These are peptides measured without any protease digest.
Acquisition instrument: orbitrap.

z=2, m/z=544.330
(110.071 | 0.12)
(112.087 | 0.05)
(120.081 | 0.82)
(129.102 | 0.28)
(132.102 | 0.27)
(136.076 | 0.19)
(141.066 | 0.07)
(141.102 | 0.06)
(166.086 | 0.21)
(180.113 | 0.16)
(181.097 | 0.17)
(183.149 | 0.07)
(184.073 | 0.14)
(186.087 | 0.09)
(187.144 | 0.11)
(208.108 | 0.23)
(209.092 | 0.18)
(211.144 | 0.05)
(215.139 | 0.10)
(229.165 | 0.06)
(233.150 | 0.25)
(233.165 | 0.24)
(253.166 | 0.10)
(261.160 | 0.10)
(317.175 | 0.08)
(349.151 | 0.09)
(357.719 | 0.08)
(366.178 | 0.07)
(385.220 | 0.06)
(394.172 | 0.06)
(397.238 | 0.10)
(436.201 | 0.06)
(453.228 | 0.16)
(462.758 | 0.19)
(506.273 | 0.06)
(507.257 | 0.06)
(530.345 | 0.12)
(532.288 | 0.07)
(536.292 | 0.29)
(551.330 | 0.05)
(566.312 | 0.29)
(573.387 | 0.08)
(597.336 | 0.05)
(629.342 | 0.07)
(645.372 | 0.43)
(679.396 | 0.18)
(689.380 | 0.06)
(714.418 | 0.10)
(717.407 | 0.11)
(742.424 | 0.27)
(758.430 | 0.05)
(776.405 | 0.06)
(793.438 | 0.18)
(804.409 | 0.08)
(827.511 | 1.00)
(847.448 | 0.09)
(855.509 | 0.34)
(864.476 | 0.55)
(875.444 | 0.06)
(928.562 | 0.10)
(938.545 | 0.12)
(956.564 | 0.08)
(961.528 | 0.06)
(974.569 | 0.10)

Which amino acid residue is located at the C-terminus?
The residue is leucine or isoleucine (L/I).

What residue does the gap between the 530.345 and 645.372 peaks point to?
gap=115.027; residue=aspartate (D); residue mass=115.027

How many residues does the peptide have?
Residue count: 9.

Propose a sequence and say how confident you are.
1. LFIRDPLTL, 0.99

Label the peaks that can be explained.
112.087  imm(R-17)
120.081  imm(F)
132.102  y1
183.149  internal PL-28
211.144  internal PL
215.139  y2-18
233.150  y2
233.165  a2
261.160  b2
385.220  internal IRD
530.345  b4
532.288  internal FIRD
645.372  b5
714.418  y6
742.424  b6
827.511  a7
855.509  b7
928.562  a8
938.545  b8-18
956.564  b8
974.569  y8
Likely co-fragmented peptide: QPANLLRMF (2+), giving y1 166.086, y3 453.228, y4 566.312, y5 679.396, y6 793.438, y7 864.476, y8 961.528